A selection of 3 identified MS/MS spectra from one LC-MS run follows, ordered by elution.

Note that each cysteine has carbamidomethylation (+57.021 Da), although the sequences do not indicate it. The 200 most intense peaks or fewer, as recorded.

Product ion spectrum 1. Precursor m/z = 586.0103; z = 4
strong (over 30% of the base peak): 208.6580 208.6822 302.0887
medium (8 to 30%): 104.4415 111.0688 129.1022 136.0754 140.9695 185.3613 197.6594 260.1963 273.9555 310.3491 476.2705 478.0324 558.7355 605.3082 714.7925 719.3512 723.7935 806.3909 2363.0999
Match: YNEHRDTAESSSSASNETDLK
Probability correct: 0.90
Explained intensity: 33%
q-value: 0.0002
Fragment ions: 806.39 [y7] | 260.20 [y2] | 129.10 [y1-H2O] | 719.35 [y6] | 136.08 [immonium Y] | 605.31 [y5] | 558.74 [b9^2] | 476.27 [y4] | 723.79 [b13-H2O^2]

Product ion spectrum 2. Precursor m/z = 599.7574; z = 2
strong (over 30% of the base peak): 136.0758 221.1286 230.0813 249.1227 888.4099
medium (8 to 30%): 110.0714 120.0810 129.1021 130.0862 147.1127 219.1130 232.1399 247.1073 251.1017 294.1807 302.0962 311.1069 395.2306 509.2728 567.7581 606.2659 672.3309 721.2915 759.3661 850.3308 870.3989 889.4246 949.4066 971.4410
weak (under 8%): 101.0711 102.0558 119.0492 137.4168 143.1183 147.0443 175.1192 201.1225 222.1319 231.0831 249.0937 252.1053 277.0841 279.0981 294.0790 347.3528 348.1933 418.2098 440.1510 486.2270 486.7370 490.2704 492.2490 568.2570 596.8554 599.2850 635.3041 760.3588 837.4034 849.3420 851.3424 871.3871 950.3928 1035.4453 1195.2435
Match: YM(ox)ESYNTFK
Probability correct: 0.99
Explained intensity: 46%
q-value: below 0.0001
Fragment ions: 136.08 [immonium Y] | 888.41 [y7] | 759.37 [y6] | 311.11 [b2] | 247.11 [b2-CH4SO] | 120.08 [immonium F] | 129.10 [y1-H2O] | 870.40 [y7-H2O] | 147.11 [y1] | 567.76 [parent-CH4SO^2] | 294.18 [y2] | 971.44 [y8-CH4SO] | 130.09 [y1-NH3] | 672.33 [y5] | 395.23 [y3] | 509.27 [y4] | 1035.45 [y8] | 440.15 [b3] | 871.39 [y7-NH3] | 568.26 [parent-CH4SO^2 13C] | 102.06 [immonium E] | 492.25 [y4-NH3]

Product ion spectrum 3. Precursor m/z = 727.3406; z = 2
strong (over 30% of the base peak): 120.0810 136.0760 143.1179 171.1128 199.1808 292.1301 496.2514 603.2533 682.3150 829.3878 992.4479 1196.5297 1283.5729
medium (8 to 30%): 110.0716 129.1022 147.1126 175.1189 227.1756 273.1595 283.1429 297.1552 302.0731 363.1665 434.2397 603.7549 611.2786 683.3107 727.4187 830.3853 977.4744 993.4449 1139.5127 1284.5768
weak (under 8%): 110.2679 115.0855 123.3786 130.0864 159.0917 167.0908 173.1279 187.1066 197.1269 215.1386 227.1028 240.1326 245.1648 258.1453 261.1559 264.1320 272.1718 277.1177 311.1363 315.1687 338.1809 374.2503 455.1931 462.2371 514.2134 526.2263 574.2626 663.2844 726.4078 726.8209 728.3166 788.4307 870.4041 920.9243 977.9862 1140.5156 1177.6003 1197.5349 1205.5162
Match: AVSGFYFADSAYR
Probability correct: 0.99
Explained intensity: 71%
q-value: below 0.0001
Fragment ions: 992.45 [y8] | 143.12 [a2] | 120.08 [immonium F] | 829.39 [y7] | 1283.57 [y11] | 682.32 [y6] | 171.11 [b2] | 496.25 [y4] | 292.13 [internal SGF] | 136.08 [immonium Y] | 1196.53 [y10] | 1284.58 [y11 13C] | 830.39 [y7 13C] | 993.44 [y8 13C] | 1139.51 [y9] | 175.12 [y1] | 611.28 [y5] | 434.24 [a5] | 297.16 [b4-H2O] | 283.14 [internal FY-CO] | 187.11 [internal VS] | 1197.53 [y10 13C] | 462.24 [b5] | 258.15 [b3] | 455.19 [internal SGFY] | 315.17 [b4] | 1140.52 [y9 13C] | 240.13 [b3-H2O] | 338.18 [y2] | 311.14 [internal FY]

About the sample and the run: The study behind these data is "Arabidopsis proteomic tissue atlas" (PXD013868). The sample under study is from Arabidopsis thaliana. Experimental condition: strain: Columbia-0; genotype: wild type. Enzyme used for proteolysis: trypsin. Spectra were acquired by HCD fragmentation; the instrument was Q Exactive HF.